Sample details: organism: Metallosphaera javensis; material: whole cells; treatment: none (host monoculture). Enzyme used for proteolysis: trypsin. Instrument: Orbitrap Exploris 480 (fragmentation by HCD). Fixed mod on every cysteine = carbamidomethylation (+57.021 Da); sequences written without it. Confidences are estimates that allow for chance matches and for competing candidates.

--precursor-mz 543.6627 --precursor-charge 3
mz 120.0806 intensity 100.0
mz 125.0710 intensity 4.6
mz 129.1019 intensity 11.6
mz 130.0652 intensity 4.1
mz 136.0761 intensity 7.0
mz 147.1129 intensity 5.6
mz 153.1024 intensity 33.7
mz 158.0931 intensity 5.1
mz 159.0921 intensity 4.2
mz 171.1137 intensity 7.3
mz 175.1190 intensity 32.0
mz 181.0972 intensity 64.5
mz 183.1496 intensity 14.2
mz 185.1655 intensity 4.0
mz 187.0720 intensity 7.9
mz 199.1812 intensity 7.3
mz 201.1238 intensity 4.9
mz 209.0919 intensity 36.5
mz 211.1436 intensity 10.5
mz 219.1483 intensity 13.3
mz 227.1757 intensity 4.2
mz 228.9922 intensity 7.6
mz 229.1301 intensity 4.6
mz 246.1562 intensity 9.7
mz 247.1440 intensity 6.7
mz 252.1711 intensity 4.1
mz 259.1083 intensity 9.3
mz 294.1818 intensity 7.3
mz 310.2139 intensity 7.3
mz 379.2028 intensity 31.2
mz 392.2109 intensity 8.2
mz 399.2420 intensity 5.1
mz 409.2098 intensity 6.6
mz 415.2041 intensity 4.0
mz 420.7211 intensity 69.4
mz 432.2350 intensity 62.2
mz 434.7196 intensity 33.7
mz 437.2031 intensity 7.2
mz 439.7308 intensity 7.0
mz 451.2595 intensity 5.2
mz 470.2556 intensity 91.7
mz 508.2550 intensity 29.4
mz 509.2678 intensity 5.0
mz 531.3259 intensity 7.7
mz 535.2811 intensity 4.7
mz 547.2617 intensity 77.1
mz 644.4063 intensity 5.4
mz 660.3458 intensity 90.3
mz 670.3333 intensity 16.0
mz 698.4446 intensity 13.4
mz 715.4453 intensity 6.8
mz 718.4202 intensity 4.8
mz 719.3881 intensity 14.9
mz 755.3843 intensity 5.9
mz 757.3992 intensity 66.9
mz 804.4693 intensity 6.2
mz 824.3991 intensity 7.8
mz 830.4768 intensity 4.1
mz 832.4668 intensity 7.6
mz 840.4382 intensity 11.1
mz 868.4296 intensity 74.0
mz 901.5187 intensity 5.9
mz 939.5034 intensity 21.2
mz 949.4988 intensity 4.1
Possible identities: no confident match